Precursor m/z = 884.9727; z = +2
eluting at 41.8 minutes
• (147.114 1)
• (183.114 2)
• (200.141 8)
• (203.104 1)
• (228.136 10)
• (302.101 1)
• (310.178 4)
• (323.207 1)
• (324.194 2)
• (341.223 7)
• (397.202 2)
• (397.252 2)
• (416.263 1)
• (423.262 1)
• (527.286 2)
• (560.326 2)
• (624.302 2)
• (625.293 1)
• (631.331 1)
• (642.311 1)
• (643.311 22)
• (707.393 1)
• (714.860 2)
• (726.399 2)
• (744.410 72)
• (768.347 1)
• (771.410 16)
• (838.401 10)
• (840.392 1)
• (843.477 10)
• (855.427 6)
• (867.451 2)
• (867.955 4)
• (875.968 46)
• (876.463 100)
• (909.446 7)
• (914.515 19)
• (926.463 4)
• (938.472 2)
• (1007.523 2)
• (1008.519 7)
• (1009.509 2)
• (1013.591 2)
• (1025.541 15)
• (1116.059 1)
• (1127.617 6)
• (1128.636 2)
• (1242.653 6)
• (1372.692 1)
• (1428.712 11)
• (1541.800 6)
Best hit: QVIGEDNVAVPSHLYK - very strong, 99%
PTMs: none
Precursor error: +8.6 ppm
Cleavages seen: 12 of 15
Protein: Nuclease EXOG, mitochondrial (EXOG, Q9Y2C4)
Protein's organism: Homo sapiens
Stretches of unproven order: Q1-V2, G4-E5, P11-S12
Fragment ions: y1 at 147.11 | a2 at 200.14 | b2 at 228.14 | GED internal at 302.10 | y2 at 310.18 | b3-H2O at 323.21 | b3-NH3 at 324.19 | b3 at 341.22 | y3 at 423.26 | b5 at 527.29 | y4 at 560.33 | b6-H2O at 624.30 | b6-NH3 at 625.29 | b6 at 642.31 | y13^2+ at 714.86 | y6-H2O at 726.40 | y6 at 744.41 | y14^2+ at 771.41 | b8-NH3 at 838.40 | y7 at 843.48 | b8 at 855.43 | parent-H2O^2+ at 875.97 | parent-NH3^2+ at 876.46 | b9-NH3 at 909.45 | y8 at 914.52 | b9 at 926.46 | b10-H2O at 1007.52 | b10-NH3 at 1008.52 | y9 at 1013.59 | b10 at 1025.54 | y10 at 1127.62 | y11 at 1242.65 | y13 at 1428.71 | y14 at 1541.80

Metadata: Biological source: Homo sapiens. Peptides were fragmented with HCD.